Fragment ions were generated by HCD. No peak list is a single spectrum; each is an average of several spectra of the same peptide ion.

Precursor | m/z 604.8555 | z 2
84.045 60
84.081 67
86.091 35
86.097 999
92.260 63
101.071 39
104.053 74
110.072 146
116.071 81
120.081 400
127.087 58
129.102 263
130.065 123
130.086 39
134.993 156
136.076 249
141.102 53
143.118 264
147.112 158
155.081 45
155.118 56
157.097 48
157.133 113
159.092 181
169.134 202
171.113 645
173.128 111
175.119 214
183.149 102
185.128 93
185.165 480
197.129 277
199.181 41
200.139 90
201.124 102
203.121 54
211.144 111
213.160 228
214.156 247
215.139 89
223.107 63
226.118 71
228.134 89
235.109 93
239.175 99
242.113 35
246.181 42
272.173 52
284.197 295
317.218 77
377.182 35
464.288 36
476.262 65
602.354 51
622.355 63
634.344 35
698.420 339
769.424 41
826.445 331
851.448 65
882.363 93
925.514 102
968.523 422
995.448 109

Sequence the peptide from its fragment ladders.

The precursor at m/z 604.8555, charge 2+, has a neutral mass of 1207.696 Da.

y ions: C-terminus first, starting mass water plus a proton (19.018):
y1 147.112: +128.094 = K
y2 246.181: +99.069 = V
y3 317.218: +71.037 = A
y4 464.288: +147.070 = F
y6 622.355: +158.067 = a gap consistent with A + S, or G + T
y7 769.424: +147.069 = F
y8 826.445: +57.021 = G
y9 925.514: +99.069 = V
Last y ion to whole peptide (MH+): 283.19 = a gap of unknown composition

Reading the b ions from the N-terminus, with a proton (1.007) as the start:
b2 171.113: +170.106 = a gap consistent with A + V, or G + L/I
b3 284.197: +113.084 = L/I

That gives {170.106}LVGF{158.067}FAVK; these steps do not settle the rest. Read L as L or I.

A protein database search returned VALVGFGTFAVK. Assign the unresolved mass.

VA accounts for the 170.106 gap (calc. 170.106).
GT accounts for the 158.067 gap (calc. 158.069).
Whole peptide: calculated 1207.696 Da, measured 1207.696.

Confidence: confident
Annotated peaks: 147.11 y(1) +K, 246.18 y(2) +V, 317.22 y(3) +A, 464.29 y(4) +F, 622.36 y(6) +GT, 769.42 y(7) +F, 826.45 y(8) +G, 925.51 y(9) +V, 171.11 b(2) +VA, 284.20 b(3) +L, 129.10 y(1)-H2O, 130.09 y(1)-NH3, 143.12 a(2), 377.18 internal GTFA, 84.08 immonium K-NH3, 86.10 immonium L/I, 120.08 immonium F